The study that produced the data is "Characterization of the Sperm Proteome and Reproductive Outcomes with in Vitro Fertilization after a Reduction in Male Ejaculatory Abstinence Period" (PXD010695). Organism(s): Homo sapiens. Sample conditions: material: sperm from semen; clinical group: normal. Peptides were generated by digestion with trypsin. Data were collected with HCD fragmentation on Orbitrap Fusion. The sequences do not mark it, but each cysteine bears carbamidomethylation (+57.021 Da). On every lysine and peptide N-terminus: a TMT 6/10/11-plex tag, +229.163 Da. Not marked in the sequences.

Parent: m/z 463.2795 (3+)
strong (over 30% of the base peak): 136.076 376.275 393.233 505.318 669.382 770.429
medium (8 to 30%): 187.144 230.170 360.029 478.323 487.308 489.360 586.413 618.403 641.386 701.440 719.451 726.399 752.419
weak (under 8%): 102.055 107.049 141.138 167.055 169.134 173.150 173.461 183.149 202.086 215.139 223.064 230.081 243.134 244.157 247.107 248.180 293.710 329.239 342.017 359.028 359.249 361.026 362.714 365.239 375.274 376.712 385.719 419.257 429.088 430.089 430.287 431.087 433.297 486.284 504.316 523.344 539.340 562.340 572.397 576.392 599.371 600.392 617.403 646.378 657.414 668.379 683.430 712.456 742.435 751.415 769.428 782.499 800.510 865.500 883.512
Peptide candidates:
1) YLYTLEK	0.95
Chemical formula: C61[13C]8H108N10[15N]2O17 | Calculated mass: 1386.8164 Da | Mass error: +0.2 ppm | Bond coverage: 5 of 6 | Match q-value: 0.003 | Neutral mass: 1386.817 Da | Residues whose order the peaks leave open: L2-Y3
Assignments:
imm E: 102.055
imm Y: 136.076
internal-TL-CO: 187.144
internal-TL: 215.139
whole tag: 230.170
internal-LE: 243.134
y2-H2O++: 244.157
y1-NH3+: 359.249
a1+: 365.239
y1+: 376.275
b1+: 393.233
a2+: 478.323
y2-H2O+: 487.308
y2+: 505.318
y3-H2O+: 600.392
y3+: 618.403
a3+: 641.386
b3+: 669.382
y4-H2O+: 701.440
y4+: 719.451
a4+: 742.435
b4-H2O+: 752.419
b4+: 770.429
b5-H2O+: 865.500
b5+: 883.512